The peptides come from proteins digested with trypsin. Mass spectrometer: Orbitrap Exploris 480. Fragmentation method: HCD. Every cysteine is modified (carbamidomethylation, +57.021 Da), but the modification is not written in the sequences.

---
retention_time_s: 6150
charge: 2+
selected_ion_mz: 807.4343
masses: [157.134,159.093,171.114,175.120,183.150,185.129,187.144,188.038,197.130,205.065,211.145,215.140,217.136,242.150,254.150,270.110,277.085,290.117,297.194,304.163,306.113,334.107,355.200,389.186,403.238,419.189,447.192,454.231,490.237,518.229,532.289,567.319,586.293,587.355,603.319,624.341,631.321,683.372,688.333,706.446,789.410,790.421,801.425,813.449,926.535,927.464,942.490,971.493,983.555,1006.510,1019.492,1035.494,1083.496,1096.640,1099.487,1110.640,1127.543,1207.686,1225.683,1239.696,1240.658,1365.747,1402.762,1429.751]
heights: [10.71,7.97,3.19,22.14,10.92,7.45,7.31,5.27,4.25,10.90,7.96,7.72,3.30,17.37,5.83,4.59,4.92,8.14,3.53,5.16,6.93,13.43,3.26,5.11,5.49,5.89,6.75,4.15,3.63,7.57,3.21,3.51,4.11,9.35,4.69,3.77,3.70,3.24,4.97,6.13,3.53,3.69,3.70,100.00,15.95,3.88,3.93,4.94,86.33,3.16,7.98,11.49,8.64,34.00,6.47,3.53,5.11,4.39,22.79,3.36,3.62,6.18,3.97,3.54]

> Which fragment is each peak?
157.134 → a2
171.114 → LG internal
175.120 → y1
183.150 → LP-CO internal
185.129 → b2
205.065 → GM(ox) internal
211.145 → LP internal
242.150 → b3
277.085 → M(ox)E internal
304.163 → y2
334.107 → GM(ox)E internal
389.186 → b4
447.192 → LGM(ox)E internal
454.231 → b5-CH4SO
490.237 → a5
518.229 → b5
567.319 → b6-CH4SO
587.355 → y5
624.341 → b7-CH4SO
688.333 → b7
801.425 → b8
813.449 → y7
926.535 → y8
983.555 → y9
1096.640 → y10
1225.683 → y11
1365.747 → y13-CH4SO
1429.751 → y13

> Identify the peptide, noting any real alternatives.
ALGM(ox)ELGLPEALVER (very strong, 99%)

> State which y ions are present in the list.
y1, y2, y5, y7, y8, y9, y10, y11 and y13.

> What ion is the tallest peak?
At m/z 813.449 the ion is y7, which denotes the last 7 residues (PEALVER), charge 1+.

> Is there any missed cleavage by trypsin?
No missed sites.

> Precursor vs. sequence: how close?
Referenced to the computed m/z of 807.4320, the error is +2.9 ppm.